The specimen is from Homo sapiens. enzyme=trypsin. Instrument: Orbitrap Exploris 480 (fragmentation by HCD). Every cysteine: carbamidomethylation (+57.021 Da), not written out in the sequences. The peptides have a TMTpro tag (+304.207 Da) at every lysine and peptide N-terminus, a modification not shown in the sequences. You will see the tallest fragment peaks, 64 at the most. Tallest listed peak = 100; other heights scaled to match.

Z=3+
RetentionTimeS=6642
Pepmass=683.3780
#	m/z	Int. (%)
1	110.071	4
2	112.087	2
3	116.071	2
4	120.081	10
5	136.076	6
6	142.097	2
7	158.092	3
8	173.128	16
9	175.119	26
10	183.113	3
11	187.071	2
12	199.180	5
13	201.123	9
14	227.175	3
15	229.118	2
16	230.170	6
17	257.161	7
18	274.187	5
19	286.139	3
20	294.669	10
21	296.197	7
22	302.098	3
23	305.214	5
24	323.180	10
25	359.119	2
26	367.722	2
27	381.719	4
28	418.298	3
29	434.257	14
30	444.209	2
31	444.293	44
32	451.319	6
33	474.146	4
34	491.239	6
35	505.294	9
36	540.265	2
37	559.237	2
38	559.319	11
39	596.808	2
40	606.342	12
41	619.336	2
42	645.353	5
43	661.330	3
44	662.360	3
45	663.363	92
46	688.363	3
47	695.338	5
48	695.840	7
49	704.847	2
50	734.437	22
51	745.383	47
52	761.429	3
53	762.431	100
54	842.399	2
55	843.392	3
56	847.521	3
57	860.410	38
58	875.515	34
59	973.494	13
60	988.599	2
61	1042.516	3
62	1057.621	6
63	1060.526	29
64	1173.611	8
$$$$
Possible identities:
* EATGVLLSIDGEDGIVR, 99%
Modifications: only the fixed ones
Molecular formula: C82[13C]7H151N21[15N]2O31
Share of listed intensity explained: 84%
Bonds covered: 15 of 16
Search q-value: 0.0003
From protein: Transcription elongation factor SPT5 (SUPT5H, O00267)
Species: Homo sapiens
Assignments: 112.087 is immonium R-NH3; 158.092 is y(1)-NH3; 173.128 is int(LS-CO); 175.119 is y(1); 183.113 is int(LS-H2O); 187.071 is int(GE); 199.180 is int(LL-CO); 201.123 is int(LS); 227.175 is int(LL); 229.118 is int(ID); 257.161 is y(2)-NH3; 274.187 is y(2); 286.139 is int(IDG); 302.098 is int(DGE); 305.214 is whole tag; 359.119 is int(GEDG); 434.257 is b(1); 444.293 is y(4); 505.294 is b(2); 559.319 is y(5); 606.342 is b(3); 645.353 is b(4)-H2O; 663.363 is b(4); 688.363 is y(6); 734.437 is a(5); 745.383 is y(7); 762.431 is b(5); 842.399 is y(8)-H2O; 843.392 is y(8)-NH3; 847.521 is a(6); 860.410 is y(8); 875.515 is b(6); 973.494 is y(9); 988.599 is b(7); 1042.516 is y(10)-H2O; 1057.621 is b(8)-H2O; 1060.526 is y(10); 1173.611 is y(11)